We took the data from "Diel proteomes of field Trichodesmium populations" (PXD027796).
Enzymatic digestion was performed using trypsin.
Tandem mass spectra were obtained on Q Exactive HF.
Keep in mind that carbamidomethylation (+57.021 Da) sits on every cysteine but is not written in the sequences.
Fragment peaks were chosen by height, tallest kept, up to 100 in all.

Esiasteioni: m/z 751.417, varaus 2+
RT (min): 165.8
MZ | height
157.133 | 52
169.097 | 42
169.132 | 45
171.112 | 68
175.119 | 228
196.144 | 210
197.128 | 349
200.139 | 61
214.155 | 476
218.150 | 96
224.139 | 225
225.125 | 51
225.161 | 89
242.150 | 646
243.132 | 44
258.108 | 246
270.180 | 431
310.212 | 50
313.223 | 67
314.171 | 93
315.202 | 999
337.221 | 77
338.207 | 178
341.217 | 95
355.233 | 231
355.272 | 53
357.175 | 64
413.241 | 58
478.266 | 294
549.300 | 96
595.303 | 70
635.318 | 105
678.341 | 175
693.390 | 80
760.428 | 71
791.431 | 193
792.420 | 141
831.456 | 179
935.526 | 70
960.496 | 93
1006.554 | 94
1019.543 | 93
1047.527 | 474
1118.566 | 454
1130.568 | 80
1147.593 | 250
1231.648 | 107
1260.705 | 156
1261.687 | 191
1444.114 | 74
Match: unassigned